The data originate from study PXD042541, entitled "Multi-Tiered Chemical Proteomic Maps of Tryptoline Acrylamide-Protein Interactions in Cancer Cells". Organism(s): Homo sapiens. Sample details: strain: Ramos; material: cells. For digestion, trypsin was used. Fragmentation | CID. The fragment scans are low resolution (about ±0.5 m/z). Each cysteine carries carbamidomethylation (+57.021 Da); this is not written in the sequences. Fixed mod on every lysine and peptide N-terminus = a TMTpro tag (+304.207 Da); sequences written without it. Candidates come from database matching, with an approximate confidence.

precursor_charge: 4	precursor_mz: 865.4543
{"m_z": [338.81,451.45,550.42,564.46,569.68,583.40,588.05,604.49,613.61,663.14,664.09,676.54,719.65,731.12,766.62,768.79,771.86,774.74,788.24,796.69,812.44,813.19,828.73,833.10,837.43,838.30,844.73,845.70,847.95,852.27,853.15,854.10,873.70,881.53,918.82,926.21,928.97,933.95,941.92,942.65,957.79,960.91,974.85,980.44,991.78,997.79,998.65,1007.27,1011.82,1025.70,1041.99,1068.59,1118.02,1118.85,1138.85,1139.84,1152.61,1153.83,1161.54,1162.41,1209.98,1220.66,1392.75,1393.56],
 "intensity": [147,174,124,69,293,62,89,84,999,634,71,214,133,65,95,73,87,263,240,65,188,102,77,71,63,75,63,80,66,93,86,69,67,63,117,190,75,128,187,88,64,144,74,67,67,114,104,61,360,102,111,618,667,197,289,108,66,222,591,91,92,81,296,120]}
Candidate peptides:
1. QFEGMQLPAASELEWLVPEHDAPQK, probability 99%
Elemental formula: C144[13C]14H242N34[15N]4O46S; Calculated monoisotopic mass: 3457.7837 Da; Precursor mass error: +1.3 ppm; Matched intensity: 51%; Taxon: Homo sapiens; Residues whose order the peaks leave open: Q1-F2, E3-G4, M5-Q6, P8-A10, S11-E12, L13-E14, P18-A22, P23-Q24
Identified fragments: 338.81 y3++, 451.45 y1, 613.61 y8++, 663.14 y9++, 676.54 y3, 719.65 y10++, 766.62 b4, 774.74 y18+++, 812.44 y19+++ or y11++, 918.82 b14++, 933.95 y13++, 960.91 y23+++, 1011.82 b15++, 1025.70 b6, 1041.99 y15++, 1118.02 b17++, 1138.85 b7, 1139.84 b7 isotope, 1161.54 y18++